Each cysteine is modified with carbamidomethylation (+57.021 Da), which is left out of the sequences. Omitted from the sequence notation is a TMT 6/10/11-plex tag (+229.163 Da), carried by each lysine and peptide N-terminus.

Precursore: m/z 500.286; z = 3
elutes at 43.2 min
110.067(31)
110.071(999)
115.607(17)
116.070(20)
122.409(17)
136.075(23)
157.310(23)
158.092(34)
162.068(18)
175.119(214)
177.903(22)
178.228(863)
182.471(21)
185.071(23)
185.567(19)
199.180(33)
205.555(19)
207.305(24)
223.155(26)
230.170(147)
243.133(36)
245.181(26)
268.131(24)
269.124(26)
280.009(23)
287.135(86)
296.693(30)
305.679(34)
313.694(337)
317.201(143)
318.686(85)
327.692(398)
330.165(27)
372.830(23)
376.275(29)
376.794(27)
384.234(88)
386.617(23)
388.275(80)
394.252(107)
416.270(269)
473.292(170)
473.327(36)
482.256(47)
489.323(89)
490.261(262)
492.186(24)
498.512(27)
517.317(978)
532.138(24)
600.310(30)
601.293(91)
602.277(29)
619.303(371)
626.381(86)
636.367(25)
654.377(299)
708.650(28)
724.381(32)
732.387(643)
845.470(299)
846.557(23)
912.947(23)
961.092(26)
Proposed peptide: SVTHLLESVER
Est. probability: 99%
Modified residues: only the fixed ones | Calculated mass: 1497.8354 Da | Matched intensity: 71% | Bonds covered: 8 of 10 | From protein: Testis-expressed protein 44 (Tex44, Q5U2Y8) | Residues: 398-408 | Species: Rattus norvegicus | Neutral mass: 1497.836 Da | Order not fixed by the main ion series: S8-E10
Matched peaks:
110.067(31) ?
110.071(999) H immonium
115.607(17) ?
116.070(20) ?
122.409(17) ?
136.075(23) ?
157.310(23) ?
158.092(34) y1-NH3+
162.068(18) ?
175.119(214) y1+
177.903(22) ?
178.228(863) ?
182.471(21) ?
185.071(23) ?
185.567(19) ?
199.180(33) ?
205.555(19) ?
207.305(24) ?
223.155(26) ?
230.170(147) cleaved tag
243.133(36) int. LE
245.181(26) ?
268.131(24) ?
269.124(26) ?
280.009(23) ?
287.135(86) y2-NH3+
296.693(30) ?
305.679(34) ?
313.694(337) ?
317.201(143) b1+
318.686(85) b4-H2O++
327.692(398) b4++
330.165(27) int. LES
372.830(23) ?
376.275(29) ?
376.794(27) ?
384.234(88) b5++
386.617(23) ?
388.275(80) a2+
394.252(107) ?
416.270(269) b2+
473.292(170) ?
473.327(36) ?
482.256(47) ?
489.323(89) a3+
490.261(262) y4+
492.186(24) ?
498.512(27) ?
517.317(978) b3+
532.138(24) ?
600.310(30) ?
601.293(91) y5-H2O+
602.277(29) y5-NH3+
619.303(371) y5+
626.381(86) a4+
636.367(25) b4-H2O+
654.377(299) b4+
708.650(28) ?
724.381(32) ?
732.387(643) y6+
845.470(299) y7+
846.557(23) ?
912.947(23) ?
961.092(26) ?

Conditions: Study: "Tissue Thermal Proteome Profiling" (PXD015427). The sample was prepared from Rattus norvegicus. Proteolysis was carried out with trypsin. Acquisition details: instrument Q Exactive, fragmentation HCD.